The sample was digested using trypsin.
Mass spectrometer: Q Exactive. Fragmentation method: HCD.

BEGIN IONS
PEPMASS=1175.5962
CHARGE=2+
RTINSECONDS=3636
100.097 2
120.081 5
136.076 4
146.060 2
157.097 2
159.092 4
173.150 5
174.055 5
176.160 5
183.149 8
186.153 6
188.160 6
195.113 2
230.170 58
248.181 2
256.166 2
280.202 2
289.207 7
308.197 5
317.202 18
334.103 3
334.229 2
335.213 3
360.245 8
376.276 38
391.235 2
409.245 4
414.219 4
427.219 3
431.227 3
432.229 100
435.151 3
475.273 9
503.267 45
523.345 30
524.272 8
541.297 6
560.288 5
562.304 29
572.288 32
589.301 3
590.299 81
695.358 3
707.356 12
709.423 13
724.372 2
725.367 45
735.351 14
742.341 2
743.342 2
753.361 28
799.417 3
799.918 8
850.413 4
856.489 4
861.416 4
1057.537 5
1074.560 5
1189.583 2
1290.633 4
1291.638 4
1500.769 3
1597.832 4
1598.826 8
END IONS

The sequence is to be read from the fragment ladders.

Taking the precursor at m/z 1175.5962 with its charge of 2+, we get a neutral mass of 2349.178 Da.

The y ions, taken from the C-terminus, build up from water plus a proton (19.018):
y1 376.276: +357.258 = K(+229.16)
y2 523.345: +147.069 = F
y3 709.423: +186.078 = W
y4 856.489: +147.066 = F
y(n) 1074.560: +218.071 = a gap that fits A + M(+15.99), or M + S (order open)
y(n) 1189.583: +115.023 = D
y(n) 1290.633: +101.050 = T
y(n) 1500.769: +210.136 = a gap that fits L/I + P (order open)
y(n) 1597.832: +97.063 = P
Remainder from the last y ion to MH+: 752.35 = a gap that this step does not resolve

Reading the b ions from the N-terminus, with a proton (1.007) as the start:
b1 317.202: +316.195 = S with the terminal +229.16
b2 432.229: +115.027 = D
b3 503.267: +71.038 = A
b4 590.299: +87.032 = S
b5 753.361: +163.062 = Y
b6 850.413: +97.052 = P

Partial sequence: (tmt)-SDASYP[210.136]TD[218.071]FWFK(tmt).

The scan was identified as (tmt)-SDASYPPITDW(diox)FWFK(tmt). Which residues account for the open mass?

PI accounts for the 210.136 gap (calc. 210.137).
W(diox) accounts for the 218.071 gap (calc. 218.069).
The whole peptide comes to 2349.172 Da, against 2349.178 measured.

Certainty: 90%
Assignments: 376.276 [y1 +K(tmt)] | 523.345 [y2 +F] | 709.423 [y3 +W] | 856.489 [y4 +F] | 1074.560 [y5 +W(diox)] | 1189.583 [y6 +D] | 1290.633 [y7 +T] | 1500.769 [y9 +PI] | 1597.832 [y10 +P] | 799.417 [y10++] | 317.202 [b1 +(tmt)-S] | 432.229 [b2 +D] | 503.267 [b3 +A] | 590.299 [b4 +S] | 753.361 [b5 +Y] | 850.413 [b6 +P] | 1057.537 [y5-NH3] | 414.219 [b2-H2O] | 572.288 [b4-H2O] | 735.351 [b5-H2O] | 289.207 [a1] | 475.273 [a3] | 562.304 [a4] | 725.367 [a5] | 195.113 [internal PP] | 308.197 [internal PPI] | 334.103 [internal DW(diox)] | 409.245 [internal PPIT] | 427.219 [internal PITD] | 435.151 [internal TDW(diox)] | 524.272 [internal PPITD] | 742.341 [internal PPITDW(diox)] | 120.081 [immonium F] | 136.076 [immonium Y] | 159.092 [immonium W] | 230.170 [whole tag] | 1291.638 [y7 M+1] | 1598.826 [y10 M+1]